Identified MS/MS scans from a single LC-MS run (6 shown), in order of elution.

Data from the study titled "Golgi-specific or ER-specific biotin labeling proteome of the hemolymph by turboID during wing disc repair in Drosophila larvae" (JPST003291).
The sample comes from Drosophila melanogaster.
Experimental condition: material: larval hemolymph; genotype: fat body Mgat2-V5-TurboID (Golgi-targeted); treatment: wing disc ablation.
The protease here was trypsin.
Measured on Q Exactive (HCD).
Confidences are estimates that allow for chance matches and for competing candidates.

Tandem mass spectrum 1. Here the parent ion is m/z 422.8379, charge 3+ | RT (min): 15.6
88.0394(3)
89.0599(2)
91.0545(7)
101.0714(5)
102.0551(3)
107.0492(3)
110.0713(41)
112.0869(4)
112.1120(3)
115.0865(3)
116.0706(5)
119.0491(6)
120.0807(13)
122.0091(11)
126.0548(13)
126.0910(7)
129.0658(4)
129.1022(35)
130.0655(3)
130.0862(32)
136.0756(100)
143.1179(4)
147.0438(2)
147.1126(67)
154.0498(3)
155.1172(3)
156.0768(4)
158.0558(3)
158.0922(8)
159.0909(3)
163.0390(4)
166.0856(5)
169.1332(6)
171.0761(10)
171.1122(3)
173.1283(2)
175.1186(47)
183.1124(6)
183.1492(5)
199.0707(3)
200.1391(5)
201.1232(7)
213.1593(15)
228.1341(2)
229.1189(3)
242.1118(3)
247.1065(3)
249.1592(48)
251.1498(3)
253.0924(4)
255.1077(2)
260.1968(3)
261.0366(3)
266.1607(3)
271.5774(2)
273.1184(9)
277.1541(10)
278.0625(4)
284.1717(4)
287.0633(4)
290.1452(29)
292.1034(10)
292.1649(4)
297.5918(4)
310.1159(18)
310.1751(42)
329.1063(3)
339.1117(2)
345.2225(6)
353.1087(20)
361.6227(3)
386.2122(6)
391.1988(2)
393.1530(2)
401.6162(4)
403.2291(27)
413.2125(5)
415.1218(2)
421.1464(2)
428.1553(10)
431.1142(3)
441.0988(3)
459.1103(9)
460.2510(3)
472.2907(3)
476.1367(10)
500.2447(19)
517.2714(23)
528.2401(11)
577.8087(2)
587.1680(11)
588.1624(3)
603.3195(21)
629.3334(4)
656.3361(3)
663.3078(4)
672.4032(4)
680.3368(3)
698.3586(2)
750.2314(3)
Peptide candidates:
1. GDHC[+45.9877]QYNIDR | 90%
Protein match: Hemolectin (Hml, Q9U5D0)
Annotation: y1 = 175.12, y2 = 290.15, y3 = 403.23, y4 = 517.27, y5 = 680.34, b3 = 310.12, b4 = 459.11, b5 = 587.17, b6 = 750.23, y1-NH3 = 158.09, y2-NH3 = 273.12, y4-NH3 = 500.24, y5-NH3 = 663.31, b3-H2O = 292.10, b4-H2O = 441.10, a4 = 431.11, internal YNI = 391.20, internal HC[+45.9877]Q = 415.12, imm(D) = 88.04, imm(Q) = 101.07, imm(H) = 110.07, imm(R-NH3) = 112.09, imm(Y) = 136.08

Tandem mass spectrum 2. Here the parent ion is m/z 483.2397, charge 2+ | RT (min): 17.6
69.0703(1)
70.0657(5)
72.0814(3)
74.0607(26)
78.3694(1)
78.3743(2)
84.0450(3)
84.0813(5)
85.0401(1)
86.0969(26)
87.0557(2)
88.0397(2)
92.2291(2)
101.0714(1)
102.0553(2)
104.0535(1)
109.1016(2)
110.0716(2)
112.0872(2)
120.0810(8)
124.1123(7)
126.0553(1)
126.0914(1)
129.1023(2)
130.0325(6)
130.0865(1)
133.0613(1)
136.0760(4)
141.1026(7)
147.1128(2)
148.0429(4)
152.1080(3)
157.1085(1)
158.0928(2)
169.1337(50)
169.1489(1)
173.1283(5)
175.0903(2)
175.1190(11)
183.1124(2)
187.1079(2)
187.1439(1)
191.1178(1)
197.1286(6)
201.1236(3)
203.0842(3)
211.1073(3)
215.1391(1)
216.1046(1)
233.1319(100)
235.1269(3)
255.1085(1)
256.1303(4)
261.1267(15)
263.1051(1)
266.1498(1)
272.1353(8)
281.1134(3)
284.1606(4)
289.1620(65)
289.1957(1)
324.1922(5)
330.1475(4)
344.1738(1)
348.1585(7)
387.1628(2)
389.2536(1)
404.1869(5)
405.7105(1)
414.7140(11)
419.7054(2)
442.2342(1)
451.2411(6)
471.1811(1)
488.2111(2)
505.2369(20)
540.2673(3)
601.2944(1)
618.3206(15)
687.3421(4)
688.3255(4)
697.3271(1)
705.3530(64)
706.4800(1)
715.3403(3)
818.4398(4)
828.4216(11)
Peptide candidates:
1. M(+15.99)ISLTDNR | 99%
Calculated mass: 964.4648 Da
Intensity explained: 68%
Protein match: Larval serum protein 1 alpha chain (Lsp1alpha, P11995)
Annotation: y1 = 175.12, y2 = 289.16, y3 = 404.19, y4 = 505.24, y5 = 618.32, y6 = 705.35, y7 = 818.44, b2 = 261.13, b3 = 348.16, y1-H2O = 157.11, y1-NH3 = 158.09, y2-NH3 = 272.14, y3-NH3 = 387.16, y4-NH3 = 488.21, y5-NH3 = 601.29, y6-H2O = 687.34, y6-NH3 = 688.33, y6-H2O(2+) = 344.17, b2-CH4SO = 197.13, b3-CH4SO = 284.16, b3-H2O = 330.15, a2 = 233.13, precursor-CH4SO(2+) = 451.24, internal IS-CO = 173.13, internal IS-H2O = 183.11, internal LT-CO = 187.14, internal IS = 201.12, internal LT = 215.14, imm(T) = 74.06, imm(L/I) = 86.10, imm(N) = 87.06, imm(D) = 88.04, imm(M) = 104.05, imm(R-NH3) = 112.09

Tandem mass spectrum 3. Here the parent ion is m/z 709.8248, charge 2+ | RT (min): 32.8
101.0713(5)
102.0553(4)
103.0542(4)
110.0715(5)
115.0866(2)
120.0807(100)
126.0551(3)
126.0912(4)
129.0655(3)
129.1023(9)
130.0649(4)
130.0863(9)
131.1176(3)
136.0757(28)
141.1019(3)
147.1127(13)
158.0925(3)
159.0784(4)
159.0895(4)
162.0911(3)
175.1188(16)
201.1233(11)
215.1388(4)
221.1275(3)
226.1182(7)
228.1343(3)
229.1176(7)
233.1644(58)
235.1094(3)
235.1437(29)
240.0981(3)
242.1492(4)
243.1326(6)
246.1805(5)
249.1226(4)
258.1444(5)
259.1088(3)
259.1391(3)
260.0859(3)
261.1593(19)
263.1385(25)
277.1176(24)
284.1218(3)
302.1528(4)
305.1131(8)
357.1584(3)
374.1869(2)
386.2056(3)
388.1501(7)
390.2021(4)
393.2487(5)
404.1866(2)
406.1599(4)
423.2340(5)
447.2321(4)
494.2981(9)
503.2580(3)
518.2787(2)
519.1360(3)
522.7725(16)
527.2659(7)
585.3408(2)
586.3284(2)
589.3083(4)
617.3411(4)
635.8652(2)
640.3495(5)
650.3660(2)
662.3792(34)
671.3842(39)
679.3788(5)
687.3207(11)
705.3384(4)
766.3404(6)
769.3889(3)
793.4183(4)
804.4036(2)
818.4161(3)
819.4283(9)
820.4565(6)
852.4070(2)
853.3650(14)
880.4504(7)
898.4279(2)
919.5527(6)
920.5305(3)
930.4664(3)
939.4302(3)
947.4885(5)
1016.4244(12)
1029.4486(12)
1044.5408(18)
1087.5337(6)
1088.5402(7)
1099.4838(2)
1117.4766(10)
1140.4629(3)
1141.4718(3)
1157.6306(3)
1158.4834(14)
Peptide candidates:
1. FLEC[+45.9877]SNGQTFVK | 90%
Protein match: Tequila, isoform G (teq, Q9VSU2)
Annotation: y1 = 147.11, y2 = 246.18, y3 = 393.25, y4 = 494.30, y6 = 679.38, y7 = 793.42, y8 = 880.45, y9 = 1029.45, y10 = 1158.48, b2 = 261.16, b3 = 390.20, y1-H2O = 129.10, y1-NH3 = 130.09, y10-NH3 = 1141.47, a2 = 233.16, imm(Q) = 101.07, imm(E) = 102.06, imm(F) = 120.08

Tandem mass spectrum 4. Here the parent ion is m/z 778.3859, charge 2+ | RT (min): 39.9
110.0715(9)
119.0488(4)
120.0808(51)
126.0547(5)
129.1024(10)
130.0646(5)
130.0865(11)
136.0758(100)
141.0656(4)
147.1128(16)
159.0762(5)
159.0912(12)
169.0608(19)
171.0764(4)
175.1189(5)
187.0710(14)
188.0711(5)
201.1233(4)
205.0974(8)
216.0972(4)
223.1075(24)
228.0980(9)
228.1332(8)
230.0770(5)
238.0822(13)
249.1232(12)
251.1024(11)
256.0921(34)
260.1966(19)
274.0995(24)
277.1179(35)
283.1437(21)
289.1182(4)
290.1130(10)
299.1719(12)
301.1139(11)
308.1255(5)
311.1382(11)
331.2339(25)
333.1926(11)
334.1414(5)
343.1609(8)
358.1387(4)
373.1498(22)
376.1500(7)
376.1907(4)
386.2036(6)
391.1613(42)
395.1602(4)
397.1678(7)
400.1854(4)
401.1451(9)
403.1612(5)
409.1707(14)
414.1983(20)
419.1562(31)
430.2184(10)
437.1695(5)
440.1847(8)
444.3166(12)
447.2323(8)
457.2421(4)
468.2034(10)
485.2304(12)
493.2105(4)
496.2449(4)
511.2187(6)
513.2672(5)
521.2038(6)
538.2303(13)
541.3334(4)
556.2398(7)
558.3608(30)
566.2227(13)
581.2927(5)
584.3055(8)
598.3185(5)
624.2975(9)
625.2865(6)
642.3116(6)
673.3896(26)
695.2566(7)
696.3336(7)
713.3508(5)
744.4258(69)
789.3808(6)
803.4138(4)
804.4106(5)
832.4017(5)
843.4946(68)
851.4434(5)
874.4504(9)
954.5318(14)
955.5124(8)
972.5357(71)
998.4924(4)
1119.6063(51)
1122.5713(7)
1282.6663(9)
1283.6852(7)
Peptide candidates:
1. EGSYFEVADNLALK | 99%
Calculated mass: 1554.7566 Da
Intensity explained: 68%
Protein match: Apolipophorins (apolpp, Q9V496)
Annotation: y1 = 147.11, y2 = 260.20, y3 = 331.23, y4 = 444.32, y5 = 558.36, y6 = 673.39, y7 = 744.43, y8 = 843.49, y9 = 972.54, y10 = 1119.61, y11 = 1282.67, b2 = 187.07, b4 = 437.17, y1-H2O = 129.10, y1-NH3 = 130.09, y5-NH3 = 541.33, y9-H2O = 954.53, y9-NH3 = 955.51, b2-H2O = 169.06, b3-H2O = 256.09, b4-H2O = 419.16, b5-H2O = 566.22, a2 = 159.08, a4 = 409.17, internal SY-CO = 223.11, internal NL = 228.13, internal DN = 230.08, internal FE-CO = 249.12, internal SY = 251.10, internal FE = 277.12, internal YF-CO = 283.14, internal GSY-H2O = 290.11, internal NLA = 299.17, internal ADN = 301.11, internal GSY = 308.13, internal YF = 311.14, internal DNL = 343.16, internal VADN = 400.19, internal ADNL = 414.20, internal YFE = 440.18, imm(F) = 120.08, imm(Y) = 136.08

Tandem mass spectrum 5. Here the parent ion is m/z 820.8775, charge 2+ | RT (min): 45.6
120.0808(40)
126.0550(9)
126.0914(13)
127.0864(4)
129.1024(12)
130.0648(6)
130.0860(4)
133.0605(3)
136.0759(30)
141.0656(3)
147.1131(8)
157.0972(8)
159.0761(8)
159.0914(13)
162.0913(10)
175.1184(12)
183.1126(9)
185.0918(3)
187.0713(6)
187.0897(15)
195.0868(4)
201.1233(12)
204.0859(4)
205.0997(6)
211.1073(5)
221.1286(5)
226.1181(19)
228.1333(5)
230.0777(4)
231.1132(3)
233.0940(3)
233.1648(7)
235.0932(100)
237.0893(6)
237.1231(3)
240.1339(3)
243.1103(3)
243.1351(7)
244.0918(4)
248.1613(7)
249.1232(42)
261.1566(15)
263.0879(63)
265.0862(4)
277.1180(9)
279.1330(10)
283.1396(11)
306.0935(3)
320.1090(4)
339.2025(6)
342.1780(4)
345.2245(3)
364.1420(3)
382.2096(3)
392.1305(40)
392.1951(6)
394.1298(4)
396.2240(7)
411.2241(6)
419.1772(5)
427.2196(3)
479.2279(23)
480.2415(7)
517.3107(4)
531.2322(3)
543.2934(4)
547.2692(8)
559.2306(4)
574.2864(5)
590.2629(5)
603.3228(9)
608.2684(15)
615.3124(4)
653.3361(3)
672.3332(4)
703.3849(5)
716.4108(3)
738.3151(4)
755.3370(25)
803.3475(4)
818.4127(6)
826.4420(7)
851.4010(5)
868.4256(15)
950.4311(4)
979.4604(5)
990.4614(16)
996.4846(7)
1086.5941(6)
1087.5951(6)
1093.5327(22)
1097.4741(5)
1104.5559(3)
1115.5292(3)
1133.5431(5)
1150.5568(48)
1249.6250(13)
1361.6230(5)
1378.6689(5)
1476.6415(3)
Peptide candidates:
1. C[+45.9877]LEVGPQLFESMNK | 90%
Protein match: GH20802p (Dmel\CG2233, Q9W3L4)
Annotation: y1 = 147.11, y2 = 261.16, y3 = 392.20, y4 = 479.23, y5 = 608.27, y6 = 755.34, y7 = 868.43, y8 = 996.48, y9 = 1093.53, y9(2+) = 547.27, y10 = 1150.56, y11 = 1249.63, y12 = 1378.67, b2 = 263.09, b3 = 392.13, y1-H2O = 129.10, y1-NH3 = 130.09, y5-H2O = 590.26, y6-NH3 = 738.32, y7-NH3 = 851.40, y8-NH3 = 979.46, y10-NH3 = 1133.54, y12-NH3 = 1361.62, b13-H2O = 1476.64, a2 = 235.09, internal VG = 157.10, internal PQ = 226.12, internal LE = 243.14, internal FE-CO = 249.12, internal FE = 277.12, internal GPQ = 283.14, internal PQL = 339.20, internal VGPQ = 382.21, internal GPQL = 396.22, internal PQLFE = 615.31, imm(F) = 120.08

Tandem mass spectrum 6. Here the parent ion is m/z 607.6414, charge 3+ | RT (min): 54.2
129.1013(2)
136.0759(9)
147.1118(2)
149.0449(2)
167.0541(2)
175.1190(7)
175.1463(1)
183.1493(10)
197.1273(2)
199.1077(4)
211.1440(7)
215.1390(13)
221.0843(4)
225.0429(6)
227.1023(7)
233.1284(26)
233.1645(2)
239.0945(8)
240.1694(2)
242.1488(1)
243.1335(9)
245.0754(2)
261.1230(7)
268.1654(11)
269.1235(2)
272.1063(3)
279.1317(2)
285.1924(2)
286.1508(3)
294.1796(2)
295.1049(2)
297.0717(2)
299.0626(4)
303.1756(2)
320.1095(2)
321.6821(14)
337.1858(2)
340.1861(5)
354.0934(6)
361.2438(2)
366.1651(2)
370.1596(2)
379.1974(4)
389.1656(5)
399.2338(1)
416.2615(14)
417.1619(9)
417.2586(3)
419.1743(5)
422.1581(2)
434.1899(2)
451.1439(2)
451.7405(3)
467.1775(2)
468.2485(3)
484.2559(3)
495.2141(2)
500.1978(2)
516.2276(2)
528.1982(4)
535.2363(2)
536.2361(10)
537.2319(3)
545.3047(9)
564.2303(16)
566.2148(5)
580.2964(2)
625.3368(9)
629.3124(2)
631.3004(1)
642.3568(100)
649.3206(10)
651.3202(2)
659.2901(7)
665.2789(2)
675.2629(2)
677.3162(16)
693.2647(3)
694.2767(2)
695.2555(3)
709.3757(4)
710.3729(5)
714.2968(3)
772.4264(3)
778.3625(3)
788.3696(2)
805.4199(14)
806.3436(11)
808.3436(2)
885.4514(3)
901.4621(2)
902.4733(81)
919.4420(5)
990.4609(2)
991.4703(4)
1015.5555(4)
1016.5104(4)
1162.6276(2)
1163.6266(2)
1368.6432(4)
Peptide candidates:
1. IEPLGC[+45.9877]FLPYPEIQR | 90%
Protein match: Hemolectin (Hml, Q9U5D0)
Annotation: y1 = 175.12, y2 = 303.18, y3 = 416.26, y4 = 545.30, y5 = 642.36, y5(2+) = 321.68, y6 = 805.42, y7 = 902.47, y7(2+) = 451.74, y8 = 1015.56, y9 = 1162.63, y11 = 1368.64, b2 = 243.13, b3 = 340.19, b6 = 659.29, b8 = 919.44, y2-NH3 = 286.15, y3-NH3 = 399.23, y5-NH3 = 625.34, y7-NH3 = 885.45, a2 = 215.14, internal PL-CO = 183.15, internal EP-CO = 199.11, internal PL = 211.14, internal EP = 227.10, internal PY-CO = 233.13, internal IQ = 242.15, internal PY = 261.12, internal PLG = 268.17, internal C[+45.9877]F = 297.07, internal LGC[+45.9877] = 320.11, internal GC[+45.9877]F = 354.09, internal PLGC[+45.9877] = 417.16, internal LGC[+45.9877]F = 467.18, internal PEIQ = 468.25, internal PLGC[+45.9877]F = 564.23, internal PLGC[+45.9877]FL = 677.32, imm(Y) = 136.08, y9+i = 1163.63